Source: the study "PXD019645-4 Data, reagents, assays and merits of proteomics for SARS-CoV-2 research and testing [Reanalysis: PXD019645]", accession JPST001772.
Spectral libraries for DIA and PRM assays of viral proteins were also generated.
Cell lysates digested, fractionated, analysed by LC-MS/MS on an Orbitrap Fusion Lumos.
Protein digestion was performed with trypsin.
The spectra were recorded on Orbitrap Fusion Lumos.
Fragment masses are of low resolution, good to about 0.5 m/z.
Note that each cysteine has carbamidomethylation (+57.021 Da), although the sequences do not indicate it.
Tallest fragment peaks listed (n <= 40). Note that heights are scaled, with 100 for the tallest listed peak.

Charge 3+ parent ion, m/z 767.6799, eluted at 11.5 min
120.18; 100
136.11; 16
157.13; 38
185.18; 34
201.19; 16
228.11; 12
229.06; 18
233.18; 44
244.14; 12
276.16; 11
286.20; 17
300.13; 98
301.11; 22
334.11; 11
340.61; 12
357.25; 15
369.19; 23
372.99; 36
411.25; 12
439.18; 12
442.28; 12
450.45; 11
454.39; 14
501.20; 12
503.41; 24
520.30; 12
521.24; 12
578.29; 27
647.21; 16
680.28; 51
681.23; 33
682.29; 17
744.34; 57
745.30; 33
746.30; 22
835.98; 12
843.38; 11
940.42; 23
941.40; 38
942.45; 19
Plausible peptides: {"LADLGYGCGTAAFPYPMM(ox)HGR": 0.55, "LADLGYGCGTAAFPYPM(ox)MHGR": 0.30}
These differ only in where the modification sits.
Observed mass: 2300.018 Da
Assigned peaks (top candidate):
- 120.18: immonium F
- 300.13: b(3)
- 744.34: y(6)
- 157.13: a(2) or y(1)-H2O
- 372.99: y(6) 2+
- 185.18: b(2) or y(3) 2+
- 745.30: y(6) isotope
- 369.19: y(3)
- 647.21: y(5) or y(11) 2+
- 136.11: immonium Y
- 454.39: y(7) 2+ or b(9) 2+
- 442.28: a(5)